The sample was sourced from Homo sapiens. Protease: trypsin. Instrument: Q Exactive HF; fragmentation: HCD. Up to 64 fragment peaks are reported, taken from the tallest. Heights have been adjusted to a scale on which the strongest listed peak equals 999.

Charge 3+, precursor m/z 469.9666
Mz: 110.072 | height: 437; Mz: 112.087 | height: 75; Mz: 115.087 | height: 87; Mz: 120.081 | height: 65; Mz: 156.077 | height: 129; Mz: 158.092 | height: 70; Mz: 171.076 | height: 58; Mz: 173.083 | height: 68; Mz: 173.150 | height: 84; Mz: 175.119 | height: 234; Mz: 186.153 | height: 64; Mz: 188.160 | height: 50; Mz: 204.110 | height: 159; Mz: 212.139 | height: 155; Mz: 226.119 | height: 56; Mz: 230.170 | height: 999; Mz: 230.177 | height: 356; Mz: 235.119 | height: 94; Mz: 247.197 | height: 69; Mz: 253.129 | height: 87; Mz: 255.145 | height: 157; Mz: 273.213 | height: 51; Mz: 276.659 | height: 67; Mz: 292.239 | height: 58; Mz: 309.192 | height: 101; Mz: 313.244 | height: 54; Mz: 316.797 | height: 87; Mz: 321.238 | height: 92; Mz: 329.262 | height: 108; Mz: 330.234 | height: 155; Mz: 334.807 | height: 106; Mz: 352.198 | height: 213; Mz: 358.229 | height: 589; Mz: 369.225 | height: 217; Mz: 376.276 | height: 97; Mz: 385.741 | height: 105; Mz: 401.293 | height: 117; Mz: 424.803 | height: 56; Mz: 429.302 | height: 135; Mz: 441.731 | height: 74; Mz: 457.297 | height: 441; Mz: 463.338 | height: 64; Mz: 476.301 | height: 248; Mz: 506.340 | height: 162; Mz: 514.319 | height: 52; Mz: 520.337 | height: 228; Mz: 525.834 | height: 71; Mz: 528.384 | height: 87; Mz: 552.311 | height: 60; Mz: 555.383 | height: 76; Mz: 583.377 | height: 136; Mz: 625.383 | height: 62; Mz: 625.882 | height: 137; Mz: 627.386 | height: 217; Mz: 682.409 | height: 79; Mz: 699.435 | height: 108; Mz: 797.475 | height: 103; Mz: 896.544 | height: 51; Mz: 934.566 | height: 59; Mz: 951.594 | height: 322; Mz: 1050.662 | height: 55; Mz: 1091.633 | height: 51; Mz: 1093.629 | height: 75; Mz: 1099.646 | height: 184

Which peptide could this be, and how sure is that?
(tmt)-QVPQK(tmt)PPR, probability 98%

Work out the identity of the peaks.
imm. R-NH3 112.087; y(1)-NH3 158.092; y(1) 175.119; tag ion 230.170; y(2)-NH3 255.145; a(1) 330.234; y(3)-NH3 352.198; b(1) 358.229; y(3) 369.225; a(2) 429.302; b(2) 457.297; y(6)++ 476.301; b(5)++ 520.337; y(7)++ 525.834; int(PQK(tmt)) 583.377; b(4) 682.409; y(6)-NH3 934.566; y(6) 951.594; y(7) 1050.662

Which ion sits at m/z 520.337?
The signal at m/z 520.337 is annotated b(5)++: the first 5 residues (QVPQK), charge 2+.

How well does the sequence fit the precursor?
The calculated m/z is 469.9661, so the error is +1.1 ppm.